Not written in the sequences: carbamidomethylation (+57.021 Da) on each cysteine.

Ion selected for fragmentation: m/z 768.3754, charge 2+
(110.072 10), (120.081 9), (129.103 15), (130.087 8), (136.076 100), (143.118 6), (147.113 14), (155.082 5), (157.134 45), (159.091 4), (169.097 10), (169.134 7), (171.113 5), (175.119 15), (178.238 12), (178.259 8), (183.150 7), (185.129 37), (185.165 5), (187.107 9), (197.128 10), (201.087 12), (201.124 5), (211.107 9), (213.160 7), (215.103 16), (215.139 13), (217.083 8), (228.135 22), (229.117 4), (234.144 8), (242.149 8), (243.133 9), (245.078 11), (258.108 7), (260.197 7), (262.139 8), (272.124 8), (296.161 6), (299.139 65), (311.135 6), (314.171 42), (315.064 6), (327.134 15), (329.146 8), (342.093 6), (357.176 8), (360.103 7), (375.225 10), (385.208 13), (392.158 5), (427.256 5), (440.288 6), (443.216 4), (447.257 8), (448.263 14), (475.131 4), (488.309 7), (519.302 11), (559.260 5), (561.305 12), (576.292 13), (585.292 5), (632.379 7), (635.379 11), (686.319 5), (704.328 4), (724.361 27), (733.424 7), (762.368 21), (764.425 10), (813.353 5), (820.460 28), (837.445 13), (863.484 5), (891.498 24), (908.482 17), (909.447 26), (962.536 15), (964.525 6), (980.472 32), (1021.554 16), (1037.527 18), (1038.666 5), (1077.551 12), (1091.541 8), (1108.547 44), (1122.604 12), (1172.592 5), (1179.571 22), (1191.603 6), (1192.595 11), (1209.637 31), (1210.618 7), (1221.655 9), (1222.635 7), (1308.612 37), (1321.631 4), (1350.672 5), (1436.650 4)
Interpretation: VQEAQAFWQSWR
Confidence in the match: 99%
PTMs: none
Formula: C71H98N20O19
Theoretical neutral mass: 1534.7317 Da
Mass error: +3.0 ppm
Intensity explained: 18%
Bond coverage: 7 of 11
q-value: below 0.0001
Observed mass: 1534.736 Da
Order taken from the database: V1-Q2, A4-Q5, Q9-W11
Assignments: 120.081 = Imm-F; 159.091 = Imm-W; 175.119 = y1; 211.107 = b2-NH3; 228.135 = b2; 311.135 = int(QEA-H2O); 329.146 = int(QEA); 357.176 = b3; 559.260 = y4-NH3; 576.292 = y4; 762.368 = y5; 909.447 = y6; 980.472 = y7; 1179.571 = y9; 1308.612 = y10
Likely interfering peptide: AIEIAEAIYNNVSK (2+), giving 147.113 = y1; 185.129 = b2; 234.144 = y2; 314.171 = b3; 427.256 = b4; 447.257 = y4; 724.361 = y6; 837.445 = y7; 908.482 = y8; 1037.527 = y9; 1221.655 = y11

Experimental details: The sample was taken from Moorella thermoacetica ATCC 39073. Sample conditions: strain: ATCC 39073. Protease used: trypsin. Measured on Orbitrap Fusion Lumos (HCD).